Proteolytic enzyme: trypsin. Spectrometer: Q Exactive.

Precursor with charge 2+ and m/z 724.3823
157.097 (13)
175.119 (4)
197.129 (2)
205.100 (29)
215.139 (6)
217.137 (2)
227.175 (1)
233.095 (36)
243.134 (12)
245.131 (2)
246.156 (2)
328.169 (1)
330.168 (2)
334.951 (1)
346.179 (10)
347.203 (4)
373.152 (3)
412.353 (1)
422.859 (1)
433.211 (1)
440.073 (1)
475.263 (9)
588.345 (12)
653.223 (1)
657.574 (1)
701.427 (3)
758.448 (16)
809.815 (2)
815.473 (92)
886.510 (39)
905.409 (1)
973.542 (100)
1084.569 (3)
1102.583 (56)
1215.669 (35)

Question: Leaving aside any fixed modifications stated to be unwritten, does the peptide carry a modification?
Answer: No, there is none to report.

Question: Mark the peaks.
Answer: 175.119 y1 +R; 246.156 y2 +A; 347.203 y3 +T; 475.263 y4 +Q; 588.345 y5 +I; 701.427 y6 +L; 758.448 y7 +G; 815.473 y8 +G; 886.510 y9 +A; 973.542 y10 +S; 1102.583 y11 +E; 1215.669 y12 +L; 233.095 b2 +TM; 346.179 b3 +L; 1084.569 y11-H2O; 328.169 b3-H2O; 205.100 a2; 215.139 internal LE-CO; 217.137 internal ML-CO; 227.175 internal LI; 243.134 internal LE; 245.131 internal ML; 330.168 internal LES

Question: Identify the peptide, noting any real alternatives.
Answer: TMLESAGGLIQTAR (0.99)

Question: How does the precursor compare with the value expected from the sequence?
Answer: The computed m/z is 724.3823; the error is therefore 0.0 ppm.

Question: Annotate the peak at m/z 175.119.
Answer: Ion y1 is the peak at m/z 175.119: the last residue (R), charge 1+.

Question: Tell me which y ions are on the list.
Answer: y1, y2, y3, y4, y5, y6, y7, y8, y9, y10, y11 and y12.